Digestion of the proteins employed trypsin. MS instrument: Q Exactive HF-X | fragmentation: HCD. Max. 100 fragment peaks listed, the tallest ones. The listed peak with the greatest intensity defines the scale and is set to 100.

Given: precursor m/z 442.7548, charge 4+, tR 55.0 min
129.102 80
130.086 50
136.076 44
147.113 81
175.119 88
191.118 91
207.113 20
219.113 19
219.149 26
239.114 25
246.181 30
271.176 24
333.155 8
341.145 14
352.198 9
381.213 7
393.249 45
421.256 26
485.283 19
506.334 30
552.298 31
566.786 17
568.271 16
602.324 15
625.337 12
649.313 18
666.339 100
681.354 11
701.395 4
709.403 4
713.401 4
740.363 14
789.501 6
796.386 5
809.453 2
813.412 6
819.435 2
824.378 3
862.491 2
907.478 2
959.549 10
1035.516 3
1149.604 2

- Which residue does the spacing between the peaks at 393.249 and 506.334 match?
  It works out to 113.085, which fits leucine or isoleucine (L/I) (residue mass 113.084).

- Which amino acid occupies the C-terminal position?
  K = lysine.

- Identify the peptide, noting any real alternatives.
  LTHTDLKPENILFVK
Est. probability: 99%

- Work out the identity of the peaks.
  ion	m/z
y(1)-H2O	129.102
y(1)-NH3	130.086
y(1)	147.113
y(2)	246.181
PEN internal	341.145
b(3)	352.198
y(3)	393.249
y(4)	506.334
b(10)-NH3²⁺	566.786
b(5)	568.271
b(6)	681.354
b(7)	809.453
y(8)	959.549